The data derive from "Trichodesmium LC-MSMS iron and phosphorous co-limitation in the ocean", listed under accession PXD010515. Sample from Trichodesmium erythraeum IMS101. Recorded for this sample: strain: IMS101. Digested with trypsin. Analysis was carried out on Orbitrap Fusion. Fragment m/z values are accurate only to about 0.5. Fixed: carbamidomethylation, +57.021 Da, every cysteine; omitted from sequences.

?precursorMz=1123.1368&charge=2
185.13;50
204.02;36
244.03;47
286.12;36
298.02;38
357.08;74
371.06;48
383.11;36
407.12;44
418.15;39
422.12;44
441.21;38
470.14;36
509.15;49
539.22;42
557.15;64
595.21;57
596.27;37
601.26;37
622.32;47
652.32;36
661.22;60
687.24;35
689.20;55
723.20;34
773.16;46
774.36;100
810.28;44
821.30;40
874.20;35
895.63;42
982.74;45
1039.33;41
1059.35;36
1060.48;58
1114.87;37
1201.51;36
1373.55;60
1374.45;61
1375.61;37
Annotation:
y2 +GK: 204.02
y4 +TL: 418.15
y6 +EN: 661.22
y7 +L: 774.36
y10 +TAL: 1059.35
y13 +TNV: 1373.55
y13^2+: 687.24
b2 +LA: 185.13
b3 +I: 298.02
b5 +AT: 470.14
y13 iso1: 1374.45
Candidate: LAIATTSTITNVTALLENTLGK
Match confidence: probable, 90%
Precursor mass error: +0.6 ppm
Matched intensity: 30%
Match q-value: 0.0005
Taxon: Trichodesmium erythraeum